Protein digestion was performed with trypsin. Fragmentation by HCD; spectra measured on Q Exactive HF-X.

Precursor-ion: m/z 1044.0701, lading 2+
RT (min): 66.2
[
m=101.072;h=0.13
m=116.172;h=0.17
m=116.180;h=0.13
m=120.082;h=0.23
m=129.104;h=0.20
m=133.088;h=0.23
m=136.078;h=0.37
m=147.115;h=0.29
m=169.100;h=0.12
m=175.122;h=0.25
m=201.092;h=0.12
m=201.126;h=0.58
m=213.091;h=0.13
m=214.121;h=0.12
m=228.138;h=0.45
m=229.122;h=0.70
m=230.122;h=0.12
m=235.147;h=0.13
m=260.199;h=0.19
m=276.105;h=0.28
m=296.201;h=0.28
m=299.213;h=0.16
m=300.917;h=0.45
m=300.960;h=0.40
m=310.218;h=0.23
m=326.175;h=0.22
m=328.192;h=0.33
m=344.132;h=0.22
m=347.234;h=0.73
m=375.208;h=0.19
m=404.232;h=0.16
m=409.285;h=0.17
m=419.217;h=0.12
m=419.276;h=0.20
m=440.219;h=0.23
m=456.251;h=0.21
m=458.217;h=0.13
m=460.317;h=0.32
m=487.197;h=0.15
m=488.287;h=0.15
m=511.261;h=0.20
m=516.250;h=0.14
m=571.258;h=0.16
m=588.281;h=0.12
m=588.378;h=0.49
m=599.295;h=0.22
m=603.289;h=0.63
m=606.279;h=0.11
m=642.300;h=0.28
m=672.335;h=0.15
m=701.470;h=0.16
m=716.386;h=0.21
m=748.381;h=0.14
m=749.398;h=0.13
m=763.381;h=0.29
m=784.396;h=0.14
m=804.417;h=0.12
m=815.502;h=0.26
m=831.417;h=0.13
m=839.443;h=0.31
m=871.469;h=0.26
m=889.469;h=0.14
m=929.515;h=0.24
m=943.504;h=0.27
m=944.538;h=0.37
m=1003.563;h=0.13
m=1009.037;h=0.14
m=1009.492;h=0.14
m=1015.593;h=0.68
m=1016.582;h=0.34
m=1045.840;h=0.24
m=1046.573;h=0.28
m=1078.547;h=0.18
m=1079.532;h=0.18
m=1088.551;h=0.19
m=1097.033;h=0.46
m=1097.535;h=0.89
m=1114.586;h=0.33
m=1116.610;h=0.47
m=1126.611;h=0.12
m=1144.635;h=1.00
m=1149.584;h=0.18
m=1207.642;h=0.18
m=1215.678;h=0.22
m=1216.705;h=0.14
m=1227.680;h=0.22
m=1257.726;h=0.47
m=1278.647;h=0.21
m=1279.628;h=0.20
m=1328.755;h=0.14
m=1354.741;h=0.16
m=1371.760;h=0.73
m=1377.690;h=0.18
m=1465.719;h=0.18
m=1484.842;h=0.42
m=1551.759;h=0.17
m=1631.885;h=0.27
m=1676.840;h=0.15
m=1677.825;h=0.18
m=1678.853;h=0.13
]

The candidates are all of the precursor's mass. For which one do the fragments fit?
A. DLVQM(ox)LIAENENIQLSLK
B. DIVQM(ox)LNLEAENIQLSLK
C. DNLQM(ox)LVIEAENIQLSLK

Best fit: B
Count the b and y ions that match: 14 for A, 18 for B and 12 for C.

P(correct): 99%
Peak labels:
mz,ion
147.115,y1
260.199,y2
347.234,y3
460.317,y4
588.378,y5
701.470,y6
815.502,y7
944.538,y8
1015.593,y9
1144.635,y10
1257.726,y11
1371.760,y12
1484.842,y13
1631.885,y14
229.122,b2
328.192,b3
456.251,b4
603.289,b5
716.386,b6
943.504,b8
129.104,y1-H2O
1126.611,y10-H2O
1354.741,y12-NH3
871.469,y15-H2O++
201.126,a2
101.072,imm(Q)